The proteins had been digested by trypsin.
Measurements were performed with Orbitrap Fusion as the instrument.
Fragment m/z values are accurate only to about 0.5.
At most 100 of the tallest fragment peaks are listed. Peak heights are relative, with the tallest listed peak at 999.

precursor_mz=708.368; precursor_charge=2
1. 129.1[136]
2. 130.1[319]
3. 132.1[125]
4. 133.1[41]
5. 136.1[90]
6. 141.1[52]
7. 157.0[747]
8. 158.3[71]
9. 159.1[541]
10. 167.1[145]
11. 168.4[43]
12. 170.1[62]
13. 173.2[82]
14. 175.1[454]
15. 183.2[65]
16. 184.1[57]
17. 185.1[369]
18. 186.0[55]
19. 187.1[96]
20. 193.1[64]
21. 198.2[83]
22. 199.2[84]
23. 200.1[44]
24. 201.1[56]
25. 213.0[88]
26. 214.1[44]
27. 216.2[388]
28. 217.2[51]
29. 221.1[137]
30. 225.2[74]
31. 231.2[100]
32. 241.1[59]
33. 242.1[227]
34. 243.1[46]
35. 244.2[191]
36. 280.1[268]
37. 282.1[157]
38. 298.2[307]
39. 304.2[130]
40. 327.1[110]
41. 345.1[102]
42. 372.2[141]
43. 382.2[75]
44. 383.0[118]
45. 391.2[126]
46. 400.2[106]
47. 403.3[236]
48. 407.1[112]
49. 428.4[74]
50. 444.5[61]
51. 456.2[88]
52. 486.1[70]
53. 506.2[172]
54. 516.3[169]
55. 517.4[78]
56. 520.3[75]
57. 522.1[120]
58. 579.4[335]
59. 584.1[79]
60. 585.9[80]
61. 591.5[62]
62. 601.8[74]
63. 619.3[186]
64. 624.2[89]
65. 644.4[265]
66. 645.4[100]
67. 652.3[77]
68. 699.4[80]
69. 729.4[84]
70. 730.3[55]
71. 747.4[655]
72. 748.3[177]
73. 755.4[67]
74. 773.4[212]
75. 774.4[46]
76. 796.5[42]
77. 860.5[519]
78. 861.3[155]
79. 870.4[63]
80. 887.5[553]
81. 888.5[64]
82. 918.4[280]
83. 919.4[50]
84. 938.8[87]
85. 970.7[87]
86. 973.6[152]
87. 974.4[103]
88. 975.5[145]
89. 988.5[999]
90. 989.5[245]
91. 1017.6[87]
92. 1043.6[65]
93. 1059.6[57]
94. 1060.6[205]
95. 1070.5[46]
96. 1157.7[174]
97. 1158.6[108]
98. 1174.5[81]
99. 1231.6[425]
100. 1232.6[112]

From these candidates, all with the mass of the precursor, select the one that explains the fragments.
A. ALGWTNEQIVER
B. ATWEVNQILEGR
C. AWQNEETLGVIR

Candidate A. Ion matches (b and y): 14 for A, 2 for B and 5 for C.

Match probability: 0.99
Identified fragments:
ion	m/z
a2	157.0
Imm-W	159.1
b2-H2O	167.1
y1	175.1
b2	185.1
b3	242.1
y2	304.2
a4	400.2
y3	403.3
b4	428.4
y4	516.3
y4+i	517.4
y5	644.4
y5+i	645.4
p-H2O^2	699.4
y6	773.4
y6+i	774.4
y7-NH3	870.4
y7	887.5
y7+i	888.5
y8	988.5
y8+i	989.5
y9	1174.5
y10	1231.6
y10+i	1232.6